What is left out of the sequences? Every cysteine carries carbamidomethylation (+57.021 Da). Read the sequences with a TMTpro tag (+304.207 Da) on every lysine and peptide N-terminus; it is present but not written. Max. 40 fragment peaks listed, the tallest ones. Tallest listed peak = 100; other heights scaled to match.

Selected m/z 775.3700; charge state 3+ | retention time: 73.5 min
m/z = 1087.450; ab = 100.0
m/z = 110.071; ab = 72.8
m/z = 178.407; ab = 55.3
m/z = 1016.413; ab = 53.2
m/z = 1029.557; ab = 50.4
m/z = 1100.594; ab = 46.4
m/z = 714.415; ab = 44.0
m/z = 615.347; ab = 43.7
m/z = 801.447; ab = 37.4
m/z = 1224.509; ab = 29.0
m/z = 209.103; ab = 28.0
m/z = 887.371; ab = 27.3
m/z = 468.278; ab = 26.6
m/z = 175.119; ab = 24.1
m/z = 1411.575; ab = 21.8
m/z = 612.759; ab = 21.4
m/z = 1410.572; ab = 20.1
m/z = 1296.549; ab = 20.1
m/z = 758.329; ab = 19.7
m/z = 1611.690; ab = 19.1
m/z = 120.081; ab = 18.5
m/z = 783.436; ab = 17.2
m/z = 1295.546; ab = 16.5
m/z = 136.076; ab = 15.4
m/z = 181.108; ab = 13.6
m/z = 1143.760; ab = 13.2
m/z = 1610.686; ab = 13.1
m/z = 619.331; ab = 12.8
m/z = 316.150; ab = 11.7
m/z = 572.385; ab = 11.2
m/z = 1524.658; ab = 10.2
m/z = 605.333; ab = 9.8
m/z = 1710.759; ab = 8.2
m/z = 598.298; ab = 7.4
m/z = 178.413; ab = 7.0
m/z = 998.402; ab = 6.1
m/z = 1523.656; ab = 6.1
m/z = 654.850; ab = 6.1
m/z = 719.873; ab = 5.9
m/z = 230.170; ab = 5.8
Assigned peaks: {"y1 +R": 175.119, "y4 +FFE": 598.298, "y5 +C": 758.329, "y6 +E": 887.371, "y7 +E": 1016.413, "y8 +A": 1087.450, "y9 +H": 1224.509, "y9++": 612.759, "y10 +A": 1295.546, "y11 +D": 1410.572, "y12 +I": 1523.656, "y13 +S": 1610.686, "b1 +Y": 468.278, "b2 +F": 615.347, "b3 +V": 714.415, "b4 +S": 801.447, "b6 +ID": 1029.557, "b7 +A": 1100.594, "b8++ +H": 619.331, "b9++ +A": 654.850, "y7-H2O": 998.402, "b4-H2O": 783.436, "AH-CO internal": 181.108, "AH internal": 209.103, "SID internal": 316.150, "imm(H)": 110.071, "imm(F)": 120.081, "imm(Y)": 136.076, "y10 isotope": 1296.549, "y11 isotope": 1411.575, "y12 isotope": 1524.658, "y13 isotope": 1611.690}
Putative peptide: YFVSIDAHAEECFFER
Match confidence: high
Runners-up: -
Modifications: only the fixed ones; Molecular formula: C100[13C]7H151N23[15N]2O31S; Theoretical neutral mass: 2323.0904 Da; Precursor mass error: -1.0 ppm; Intensity explained: 88%; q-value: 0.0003; Source protein: Transmembrane emp24 domain-containing protein 2 (TMED2, Q15363); Organism: Homo sapiens; Termini: one end was not made by the enzyme; Stretches of unproven order: F13-E15

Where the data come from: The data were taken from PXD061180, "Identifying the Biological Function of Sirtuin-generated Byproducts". The origin of the sample is Homo sapiens. The sample: strain: HCT116; material: cell lysate; extract: soluble fraction after 48-58 °C heat gradient; multiplexed treatments: water control, O-acetyl-ADP-ribose, ADP-ribose, nicotinamide, NAD, AMP (1 mM each). Proteolysis was carried out with trypsin. Fragmentation by HCD; spectra measured on Orbitrap Fusion Lumos.